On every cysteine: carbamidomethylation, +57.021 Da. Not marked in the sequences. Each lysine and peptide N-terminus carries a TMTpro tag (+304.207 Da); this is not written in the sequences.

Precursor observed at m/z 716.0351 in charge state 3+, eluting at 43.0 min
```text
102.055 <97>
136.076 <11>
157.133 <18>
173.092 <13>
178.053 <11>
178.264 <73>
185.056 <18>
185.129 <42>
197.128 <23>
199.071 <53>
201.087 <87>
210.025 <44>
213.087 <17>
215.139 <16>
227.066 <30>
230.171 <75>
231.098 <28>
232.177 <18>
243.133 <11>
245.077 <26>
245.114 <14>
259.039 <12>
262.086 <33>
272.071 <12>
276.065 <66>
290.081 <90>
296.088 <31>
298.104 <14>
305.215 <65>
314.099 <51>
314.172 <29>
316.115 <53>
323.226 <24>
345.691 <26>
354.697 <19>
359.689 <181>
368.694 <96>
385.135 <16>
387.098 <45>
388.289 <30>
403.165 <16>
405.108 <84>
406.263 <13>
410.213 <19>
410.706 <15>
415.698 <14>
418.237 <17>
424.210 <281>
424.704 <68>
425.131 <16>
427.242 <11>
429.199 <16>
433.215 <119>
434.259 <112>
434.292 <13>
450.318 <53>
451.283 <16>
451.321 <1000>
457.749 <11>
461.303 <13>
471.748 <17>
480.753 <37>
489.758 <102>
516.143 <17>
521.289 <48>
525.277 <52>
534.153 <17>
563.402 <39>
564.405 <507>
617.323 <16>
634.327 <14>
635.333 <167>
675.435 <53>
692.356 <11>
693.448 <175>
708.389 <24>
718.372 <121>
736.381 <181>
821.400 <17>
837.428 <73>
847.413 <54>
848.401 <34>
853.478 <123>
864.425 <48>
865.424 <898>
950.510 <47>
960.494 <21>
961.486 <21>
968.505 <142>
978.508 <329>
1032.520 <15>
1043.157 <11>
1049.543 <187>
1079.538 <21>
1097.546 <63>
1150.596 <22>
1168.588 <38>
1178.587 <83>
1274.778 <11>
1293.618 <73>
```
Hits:
1) ESNTELAEDCEIK (confident)
Mods: only the fixed ones | Formula: C77[13C]14H150N18[15N]4O34S | Calculated monoisotopic mass: 2145.0757 Da | Precursor error: +3.6 ppm | Share of listed intensity explained: 75% | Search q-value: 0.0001 | From protein: Kininogen-1 (Kng1, O08677) | Protein positions: 330-342 | Species: Mus musculus | Order not fixed by the main ion series: none
Marked peaks:
- 102.055: immonium E
- 157.133: internal LA-CO
- 173.092: internal AE-CO
- 185.129: internal LA
- 201.087: internal AE
- 213.087: internal TE-H2O
- 215.139: internal EL-CO
- 227.066: internal ED-H2O
- 231.098: internal TE
- 243.133: internal EL
- 245.077: internal ED
- 262.086: internal CE-CO
- 272.071: internal CE-H2O
- 276.065: internal DC
- 290.081: internal CE
- 298.104: internal AED-H2O
- 305.215: whole tag
- 314.172: internal ELA
- 316.115: internal AED
- 387.098: internal EDC-H2O
- 403.165: internal CEI
- 405.108: internal EDC
- 406.263: a(1)
- 418.237: y(4)-H2O++
- 427.242: y(4)++
- 429.199: internal LAED
- 434.259: b(1)
- 434.292: y(1)-NH3
- 451.321: y(1)
- 521.289: b(2)
- 534.153: internal EDCE
- 564.405: y(2)
- 617.323: b(3)-H2O
- 635.333: b(3)
- 675.435: y(3)-H2O
- 693.448: y(3)
- 708.389: a(4)
- 718.372: b(4)-H2O
- 736.381: b(4)
- 837.428: a(5)
- 847.413: b(5)-H2O
- 848.401: b(5)-NH3
- 853.478: y(4)
- 865.424: b(5)
- 950.510: a(6)
- 960.494: b(6)-H2O
- 961.486: b(6)-NH3
- 968.505: y(5)
- 978.508: b(6)
- 1032.520: b(7)-NH3
- 1049.543: b(7)
- 1079.538: y(6)-H2O
- 1097.546: y(6)
- 1150.596: a(8)
- 1168.588: y(7)
- 1178.587: b(8)
- 1293.618: b(9)

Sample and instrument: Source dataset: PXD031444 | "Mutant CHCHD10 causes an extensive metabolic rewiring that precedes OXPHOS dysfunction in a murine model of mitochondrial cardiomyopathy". Sample origin: Mus musculus. Sample conditions: material: heart. Digested with trypsin. Acquisition: HCD on Orbitrap Fusion Lumos.